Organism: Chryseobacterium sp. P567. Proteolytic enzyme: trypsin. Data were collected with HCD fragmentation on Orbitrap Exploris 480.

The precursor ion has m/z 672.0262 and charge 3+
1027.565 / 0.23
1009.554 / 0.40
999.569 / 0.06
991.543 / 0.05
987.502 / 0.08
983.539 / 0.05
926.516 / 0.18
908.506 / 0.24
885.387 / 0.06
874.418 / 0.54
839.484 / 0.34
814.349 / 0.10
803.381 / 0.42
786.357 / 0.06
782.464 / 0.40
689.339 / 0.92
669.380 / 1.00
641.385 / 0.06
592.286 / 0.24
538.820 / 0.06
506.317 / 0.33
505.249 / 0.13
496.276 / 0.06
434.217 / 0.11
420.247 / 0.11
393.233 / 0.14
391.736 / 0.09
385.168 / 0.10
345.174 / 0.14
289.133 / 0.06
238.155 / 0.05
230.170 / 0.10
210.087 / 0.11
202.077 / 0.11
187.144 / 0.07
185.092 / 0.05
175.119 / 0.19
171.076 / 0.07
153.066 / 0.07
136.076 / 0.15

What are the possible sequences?
[+229.1629]-YLYIGSTIANPSAGAMR
Probability: 99%
Lower-ranked matches: none

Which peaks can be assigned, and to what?
* 136.076 = imm Y
* 175.119 = y(1)
* 185.092 = internal PS
* 230.170 = tag ion
* 289.133 = y(2)-NH3
* 345.174 = y(7)(2+)
* 393.233 = b(1)
* 434.217 = y(4)
* 506.317 = b(2)
* 592.286 = y(6)
* 641.385 = a(3)
* 669.380 = b(3)
* 689.339 = y(7)
* 782.464 = b(4)
* 786.357 = y(8)-NH3
* 803.381 = y(8)
* 839.484 = b(5)
* 874.418 = y(9)
* 908.506 = b(6)-H2O
* 926.516 = b(6)
* 987.502 = y(10)
* 999.569 = a(7)
* 1009.554 = b(7)-H2O
* 1027.565 = b(7)

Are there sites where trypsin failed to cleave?
Count: 0.

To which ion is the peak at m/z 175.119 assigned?
The peak at m/z 175.119 belongs to y(1), i.e. the last residue (R), charge 1+.

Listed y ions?
y1, y4, y6, y7, y8, y9 and y10.